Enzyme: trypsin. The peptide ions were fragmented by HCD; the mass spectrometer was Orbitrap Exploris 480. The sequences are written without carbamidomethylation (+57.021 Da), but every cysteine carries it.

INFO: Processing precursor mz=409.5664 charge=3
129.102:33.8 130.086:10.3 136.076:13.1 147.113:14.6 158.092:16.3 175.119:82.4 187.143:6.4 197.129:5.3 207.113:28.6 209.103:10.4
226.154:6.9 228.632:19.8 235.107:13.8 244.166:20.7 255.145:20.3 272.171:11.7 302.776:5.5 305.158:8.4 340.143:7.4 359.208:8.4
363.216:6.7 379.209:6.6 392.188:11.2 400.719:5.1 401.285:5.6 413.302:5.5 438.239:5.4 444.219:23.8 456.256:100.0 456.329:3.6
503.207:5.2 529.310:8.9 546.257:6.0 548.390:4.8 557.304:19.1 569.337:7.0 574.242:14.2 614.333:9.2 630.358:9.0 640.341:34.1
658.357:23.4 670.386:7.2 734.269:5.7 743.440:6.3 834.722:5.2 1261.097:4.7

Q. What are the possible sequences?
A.
- RGETLTLPSPR (confident, 99%)

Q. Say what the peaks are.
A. 158.09 is y1-NH3; 175.12 is y1; 228.63 is y4^2; 255.15 is y2-NH3; 272.17 is y2; 359.21 is y3; 438.24 is y4-H2O; 444.22 is b4; 456.26 is y4; 529.31 is a5; 557.30 is b5; 569.34 is y5; 630.36 is a6; 640.34 is b6-H2O; 658.36 is b6; 670.39 is y6

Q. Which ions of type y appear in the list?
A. y1, y2, y3, y4, y5 and y6.